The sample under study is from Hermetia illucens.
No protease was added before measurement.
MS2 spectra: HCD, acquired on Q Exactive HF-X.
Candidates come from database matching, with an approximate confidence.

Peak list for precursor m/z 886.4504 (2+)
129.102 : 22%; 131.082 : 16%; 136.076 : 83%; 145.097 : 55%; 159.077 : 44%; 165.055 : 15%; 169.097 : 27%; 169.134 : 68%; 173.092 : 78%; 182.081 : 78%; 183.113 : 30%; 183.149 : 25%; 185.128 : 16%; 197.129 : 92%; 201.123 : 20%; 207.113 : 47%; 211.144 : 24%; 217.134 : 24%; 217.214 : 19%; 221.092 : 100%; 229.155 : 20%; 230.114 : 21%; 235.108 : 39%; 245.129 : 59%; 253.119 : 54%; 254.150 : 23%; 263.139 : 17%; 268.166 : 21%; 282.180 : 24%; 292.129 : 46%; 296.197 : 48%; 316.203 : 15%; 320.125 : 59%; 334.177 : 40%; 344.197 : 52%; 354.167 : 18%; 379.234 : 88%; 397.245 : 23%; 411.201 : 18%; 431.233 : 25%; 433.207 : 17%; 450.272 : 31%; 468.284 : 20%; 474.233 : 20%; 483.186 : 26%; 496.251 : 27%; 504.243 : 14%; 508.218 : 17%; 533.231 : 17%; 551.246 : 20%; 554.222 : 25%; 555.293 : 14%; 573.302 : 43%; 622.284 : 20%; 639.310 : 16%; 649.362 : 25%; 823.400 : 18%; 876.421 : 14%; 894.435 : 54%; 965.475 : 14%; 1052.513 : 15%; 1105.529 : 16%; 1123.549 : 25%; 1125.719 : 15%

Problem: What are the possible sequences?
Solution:
1. SAAPFVSTYGAAPVVTAY | 99%

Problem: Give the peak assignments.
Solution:
131.082  a2
136.076  imm. Y
159.077  b2
182.081  y1
230.114  b3
235.108  y2-18
253.119  y2
268.166  internal APV
292.129  internal YGA
296.197  internal PVV
334.177  internal FVS
344.197  internal PFV
354.167  y3
397.245  internal PVVT
431.233  internal PFVS
468.284  internal PVVTA
474.233  b5
555.293  b6-18
573.302  b6
649.362  y6
1052.513  b11
1105.529  b12-18
1123.549  b12

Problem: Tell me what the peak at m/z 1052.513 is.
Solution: Ion b11 is the peak at m/z 1052.513: the first 11 residues (SAAPFVSTYGA), charge 1+.

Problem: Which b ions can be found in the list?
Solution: b2, b3, b5, b6, b11 and b12.

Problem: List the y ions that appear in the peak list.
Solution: y1, y2, y3 and y6.